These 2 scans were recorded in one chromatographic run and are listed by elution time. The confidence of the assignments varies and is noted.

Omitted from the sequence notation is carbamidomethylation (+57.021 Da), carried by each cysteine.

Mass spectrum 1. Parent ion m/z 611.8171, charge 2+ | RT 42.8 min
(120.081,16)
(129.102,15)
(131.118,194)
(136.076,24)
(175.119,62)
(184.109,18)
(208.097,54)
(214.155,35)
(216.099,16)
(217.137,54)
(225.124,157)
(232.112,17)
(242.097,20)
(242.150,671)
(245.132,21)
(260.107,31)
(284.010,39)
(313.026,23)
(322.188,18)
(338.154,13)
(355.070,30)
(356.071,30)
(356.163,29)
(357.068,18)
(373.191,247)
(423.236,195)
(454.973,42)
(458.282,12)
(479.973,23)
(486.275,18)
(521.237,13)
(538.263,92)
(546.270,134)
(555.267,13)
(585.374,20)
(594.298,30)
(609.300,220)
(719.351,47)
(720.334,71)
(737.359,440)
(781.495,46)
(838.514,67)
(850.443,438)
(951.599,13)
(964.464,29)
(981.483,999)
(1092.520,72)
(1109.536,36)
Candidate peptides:
1) IQMIQADTFR 99%
Error: +1.7 ppm
Share of listed intensity explained: 85%
Precursor neutral mass: 1221.620 Da
Interpreted peaks: y8+ = 981.483; b2+ = 242.150; y6+ = 737.359; y7+ = 850.443; b3+ = 373.191; y5+ = 609.300; y3+ = 423.236; b2-NH3+ = 225.124; y9-H2O++ = 546.270; y4+ = 538.263; y9-NH3+ = 1092.520; y6-NH3+ = 720.334; y1+ = 175.119; internal MI-CO = 217.137; y6-H2O+ = 719.351; y9+ = 1109.536; a2+ = 214.155; internal QM = 260.107; y8-NH3+ = 964.464; b3-NH3+ = 356.163; internal MI = 245.132; b4+ = 486.275; y2+ = 322.188; internal QM-CO = 232.112; F immonium = 120.081; y4-NH3+ = 521.237; a4+ = 458.282

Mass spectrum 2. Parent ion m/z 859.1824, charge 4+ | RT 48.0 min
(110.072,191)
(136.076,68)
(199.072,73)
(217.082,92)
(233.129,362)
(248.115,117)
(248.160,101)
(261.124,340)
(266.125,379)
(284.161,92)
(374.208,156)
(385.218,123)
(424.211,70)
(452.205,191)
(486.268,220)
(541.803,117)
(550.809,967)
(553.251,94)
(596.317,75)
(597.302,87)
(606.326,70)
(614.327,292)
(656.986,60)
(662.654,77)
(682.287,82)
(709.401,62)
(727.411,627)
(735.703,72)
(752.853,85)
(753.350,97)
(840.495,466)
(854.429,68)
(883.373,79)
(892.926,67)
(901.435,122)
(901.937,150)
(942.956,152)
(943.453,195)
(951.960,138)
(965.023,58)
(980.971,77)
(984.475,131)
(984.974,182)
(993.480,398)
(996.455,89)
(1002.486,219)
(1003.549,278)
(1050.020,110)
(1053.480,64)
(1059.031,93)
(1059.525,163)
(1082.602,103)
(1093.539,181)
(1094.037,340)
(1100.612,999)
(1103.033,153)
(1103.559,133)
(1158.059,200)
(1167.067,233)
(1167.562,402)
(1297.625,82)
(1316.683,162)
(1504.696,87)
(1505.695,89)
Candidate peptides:
1) GAHWTENSLGNSLHPTVTTISEPYIIQTHTK via the M+1 peak 80%
2) GAHWTENSLGN(deam)SLHPTVTTISEPYIIQTHTK 10%
The 1 Da shift has two readings: isotope or deamidation.
Precursor neutral mass: 3432.700 Da (M+1 peak)
Interpreted peaks, assuming the first: y9+ = 1100.612; y9++ = 550.809; y6+ = 727.411; y7+ = 840.495; b22++ isotope = 1167.562; b19-H2O++ = 993.480; b3+ = 266.125; internal PY-CO = 233.129; b21-NH3++ = 1094.037; internal PY = 261.124; y5+ = 614.327; y8+ = 1003.549; b22++ = 1167.067; y4+ = 486.268; b19++ = 1002.486; b22-H2O++ = 1158.059; b18-NH3++ = 943.453; H immonium = 110.072; b4+ = 452.205; b21-H2O++ = 1093.539; b20++ isotope = 1059.525; y11+ = 1316.683; internal PYI = 374.208; b18-H2O++ = 942.956; b17++ isotope = 901.937; b18++ = 951.960; y3+ = 385.218; b17++ = 901.435; b3-H2O+ = 248.115; y9-H2O++ = 541.803; b20-H2O++ = 1050.020; y9-H2O+ = 1082.602; y2+ = 248.160; b14++ isotope = 753.350; b5+ = 553.251; b20++ = 1059.031; internal SE = 217.082; b9+ = 996.455; b14+ isotope = 1505.695; b14+ = 1504.696; y5-NH3+ = 597.302; b14++ = 752.853; b8+ = 883.373; y5-H2O+ = 596.317; internal SE-H2O = 199.072; y10-H2O++ = 606.326; a4+ = 424.211; Y immonium = 136.076; prec-H2O++++ = 854.429; b17-NH3++ = 892.926; b10+ = 1053.480; y6-H2O+ = 709.401; y17++ = 965.023

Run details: The analysed material came from Homo sapiens. Peptides were fragmented with HCD.